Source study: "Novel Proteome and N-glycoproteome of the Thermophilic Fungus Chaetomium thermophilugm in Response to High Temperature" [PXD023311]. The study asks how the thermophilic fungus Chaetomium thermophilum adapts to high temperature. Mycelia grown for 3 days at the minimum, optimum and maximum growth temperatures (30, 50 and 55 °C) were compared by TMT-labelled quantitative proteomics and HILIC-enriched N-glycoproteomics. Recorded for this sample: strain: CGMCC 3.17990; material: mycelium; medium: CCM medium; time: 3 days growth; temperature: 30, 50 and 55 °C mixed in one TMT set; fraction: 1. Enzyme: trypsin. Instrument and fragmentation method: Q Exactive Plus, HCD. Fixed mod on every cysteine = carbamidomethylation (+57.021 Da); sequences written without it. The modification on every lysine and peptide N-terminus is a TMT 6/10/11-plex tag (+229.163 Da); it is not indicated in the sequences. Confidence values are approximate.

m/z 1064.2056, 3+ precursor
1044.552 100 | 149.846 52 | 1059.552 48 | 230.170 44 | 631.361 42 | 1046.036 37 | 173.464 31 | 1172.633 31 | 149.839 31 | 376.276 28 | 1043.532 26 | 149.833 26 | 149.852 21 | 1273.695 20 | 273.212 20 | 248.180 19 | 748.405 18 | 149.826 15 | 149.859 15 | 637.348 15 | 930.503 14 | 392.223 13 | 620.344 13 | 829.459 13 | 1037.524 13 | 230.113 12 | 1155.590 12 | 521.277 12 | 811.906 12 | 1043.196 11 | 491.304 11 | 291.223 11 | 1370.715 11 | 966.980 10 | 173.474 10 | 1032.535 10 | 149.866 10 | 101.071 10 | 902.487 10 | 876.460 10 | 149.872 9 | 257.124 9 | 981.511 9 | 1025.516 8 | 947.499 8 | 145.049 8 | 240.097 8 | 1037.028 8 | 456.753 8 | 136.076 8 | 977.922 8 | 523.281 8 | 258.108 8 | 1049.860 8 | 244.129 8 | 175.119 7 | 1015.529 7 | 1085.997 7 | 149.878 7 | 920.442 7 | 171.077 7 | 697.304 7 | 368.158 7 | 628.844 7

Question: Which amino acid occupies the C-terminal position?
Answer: The residue is lysine (K).

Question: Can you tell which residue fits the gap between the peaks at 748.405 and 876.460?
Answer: Observed 128.055, residue mass 128.059, matched to glutamine (Q).

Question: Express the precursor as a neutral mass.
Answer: M = (m/z − 1.00728) × 3 = 3189.595 Da.

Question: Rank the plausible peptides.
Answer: AQTTPTTEITTTQSAEQQPAQQEDK
How sure: confident, 99%
Next best: n/a

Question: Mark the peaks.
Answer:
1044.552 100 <y7> | 149.846 52 <?> | 1059.552 48 <b8> | 230.170 44 <intact tag> | 631.361 42 <b4> | 1046.036 37 <?> | 173.464 31 <?> | 1172.633 31 <b9> | 149.839 31 <?> | 376.276 28 <y1> | 1043.532 26 <?> | 149.833 26 <?> | 149.852 21 <?> | 1273.695 20 <b10> | 273.212 20 <a1> | 248.180 19 <?> | 748.405 18 <y4> | 149.826 15 <?> | 149.859 15 <?> | 637.348 15 <?> | 930.503 14 <b7> | 392.223 13 <?> | 620.344 13 <y3> | 829.459 13 <b6> | 1037.524 13 <?> | 230.113 12 <?> | 1155.590 12 <?> | 521.277 12 <?> | 811.906 12 <?> | 1043.196 11 <?> | 491.304 11 <y2> | 291.223 11 <?> | 1370.715 11 <?> | 966.980 10 <?> | 173.474 10 <?> | 1032.535 10 <?> | 149.866 10 <?> | 101.071 10 <immonium Q> | 902.487 10 <?> | 876.460 10 <y5> | 149.872 9 <?> | 257.124 9 <?> | 981.511 9 <?> | 1025.516 8 <?> | 947.499 8 <y6> | 145.049 8 <?> | 240.097 8 <?> | 1037.028 8 <?> | 456.753 8 <?> | 136.076 8 <?> | 977.922 8 <?> | 523.281 8 <?> | 258.108 8 <?> | 1049.860 8 <?> | 244.129 8 <?> | 175.119 7 <?> | 1015.529 7 <?> | 1085.997 7 <?> | 149.878 7 <?> | 920.442 7 <?> | 171.077 7 <?> | 697.304 7 <?> | 368.158 7 <?> | 628.844 7 <?>

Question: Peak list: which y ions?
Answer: y1, y2, y3, y4, y5, y6 and y7.

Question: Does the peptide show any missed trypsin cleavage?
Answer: No site was missed.

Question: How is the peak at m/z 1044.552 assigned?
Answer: The peak at m/z 1044.552 is the ion y7, which here means the last 7 residues (PAQQEDK), charge 1+.

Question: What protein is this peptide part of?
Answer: Uncharacterized protein (CTHT_0021640, G0S3L0, Chaetomium thermophilum), residues 22 to 46.